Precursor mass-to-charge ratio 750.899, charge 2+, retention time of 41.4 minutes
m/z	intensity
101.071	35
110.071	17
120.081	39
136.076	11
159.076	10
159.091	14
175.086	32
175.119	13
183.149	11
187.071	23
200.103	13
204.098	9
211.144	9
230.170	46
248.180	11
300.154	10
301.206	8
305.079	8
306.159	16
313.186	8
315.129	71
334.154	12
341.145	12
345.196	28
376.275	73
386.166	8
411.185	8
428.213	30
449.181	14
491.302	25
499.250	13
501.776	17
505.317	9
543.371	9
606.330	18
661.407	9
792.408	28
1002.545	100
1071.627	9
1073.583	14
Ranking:
#1 DAQLAPLWDDK[TMT6plex] (prob. 0.99)
Monoisotopic mass: 1499.7823 Da
Matched intensity: 67%
Bonds covered: 8 of 10
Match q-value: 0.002
Measured neutral mass: 1499.783 Da
Stretches of unproven order: D1-A2, P6-L7
Annotated peaks: 101.071 imm. Q, 159.076 a2, 159.091 imm. W, 183.149 internal PL-CO, 187.071 b2, 200.103 internal AQ, 211.144 internal PL, 230.170 tag ion, 313.186 internal AQL, 315.129 b3, 376.275 y1, 411.185 b4-NH3, 428.213 b4, 491.302 y2, 499.250 b5, 501.776 y6^2+, 606.330 y3, 792.408 y4, 1002.545 y6, 1073.583 y7

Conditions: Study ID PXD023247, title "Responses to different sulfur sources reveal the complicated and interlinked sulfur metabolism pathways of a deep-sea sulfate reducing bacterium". The analysed material came from Oceanidesulfovibrio marinus. Recorded for this sample: run type: fraction series; strain: CS1; material: cells. The proteins underwent trypsin digestion. These are HCD spectra acquired on Q Exactive Plus.